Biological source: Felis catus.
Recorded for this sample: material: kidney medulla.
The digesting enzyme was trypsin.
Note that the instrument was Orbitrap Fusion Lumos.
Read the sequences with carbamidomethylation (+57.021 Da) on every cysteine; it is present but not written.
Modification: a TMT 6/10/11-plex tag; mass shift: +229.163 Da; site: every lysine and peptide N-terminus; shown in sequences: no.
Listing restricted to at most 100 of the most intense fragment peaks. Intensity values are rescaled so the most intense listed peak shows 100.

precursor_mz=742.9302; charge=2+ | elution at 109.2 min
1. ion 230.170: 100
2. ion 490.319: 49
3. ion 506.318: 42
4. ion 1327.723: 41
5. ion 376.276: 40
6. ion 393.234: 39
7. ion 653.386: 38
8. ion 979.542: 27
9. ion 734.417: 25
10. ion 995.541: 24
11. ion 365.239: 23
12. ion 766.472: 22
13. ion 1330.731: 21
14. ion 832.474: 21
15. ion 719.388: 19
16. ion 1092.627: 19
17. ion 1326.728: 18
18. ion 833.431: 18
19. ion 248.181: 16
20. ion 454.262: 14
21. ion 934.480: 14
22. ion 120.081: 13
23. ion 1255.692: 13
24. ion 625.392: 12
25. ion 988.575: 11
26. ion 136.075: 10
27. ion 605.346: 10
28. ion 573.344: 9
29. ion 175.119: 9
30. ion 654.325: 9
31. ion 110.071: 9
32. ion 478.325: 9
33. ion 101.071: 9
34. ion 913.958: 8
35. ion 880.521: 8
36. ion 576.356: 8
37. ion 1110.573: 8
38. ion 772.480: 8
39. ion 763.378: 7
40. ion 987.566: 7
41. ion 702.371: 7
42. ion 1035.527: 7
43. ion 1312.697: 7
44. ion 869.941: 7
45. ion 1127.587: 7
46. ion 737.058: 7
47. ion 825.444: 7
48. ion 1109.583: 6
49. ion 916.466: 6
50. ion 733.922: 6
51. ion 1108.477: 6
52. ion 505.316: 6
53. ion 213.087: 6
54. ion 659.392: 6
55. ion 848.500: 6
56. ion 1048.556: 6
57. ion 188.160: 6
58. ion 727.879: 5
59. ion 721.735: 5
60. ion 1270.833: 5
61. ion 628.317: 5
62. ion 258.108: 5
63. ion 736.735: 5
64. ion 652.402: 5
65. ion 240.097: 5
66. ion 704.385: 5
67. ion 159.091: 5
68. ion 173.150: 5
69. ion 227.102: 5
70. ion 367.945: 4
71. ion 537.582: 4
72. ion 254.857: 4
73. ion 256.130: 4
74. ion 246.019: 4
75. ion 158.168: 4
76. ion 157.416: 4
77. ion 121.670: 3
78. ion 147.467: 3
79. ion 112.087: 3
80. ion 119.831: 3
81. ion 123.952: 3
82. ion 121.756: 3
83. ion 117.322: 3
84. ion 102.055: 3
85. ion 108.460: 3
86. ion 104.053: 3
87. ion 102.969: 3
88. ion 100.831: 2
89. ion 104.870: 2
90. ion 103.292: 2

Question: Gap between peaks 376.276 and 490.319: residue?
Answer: The spacing of 114.043 matches asparagine (N), whose residue mass is 114.043.

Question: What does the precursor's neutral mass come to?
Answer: Subtract 1.00728 from the m/z and multiply the result by 2: 1483.846 Da.

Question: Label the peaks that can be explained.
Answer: 376.28 = y1 | 490.32 = y2 | 605.35 = y3 | 719.39 = y4 | 832.47 = y5 | 979.54 = y6 | 1092.63 = y7 | 393.23 = b1 | 506.32 = b2 | 653.39 = b3 | 766.47 = b4 | 880.52 = b5 | 995.54 = b6 | 1109.58 = b7 | 365.24 = a1 | 478.33 = a2 | 625.39 = a3 | 733.92 = p-H2O^2+ | 734.42 = p-NH3^2+ | 120.08 = Imm-F | 136.08 = Imm-Y | 230.17 = cleaved tag

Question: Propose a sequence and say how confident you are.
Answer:
1) YLFLNDNK, probability 0.99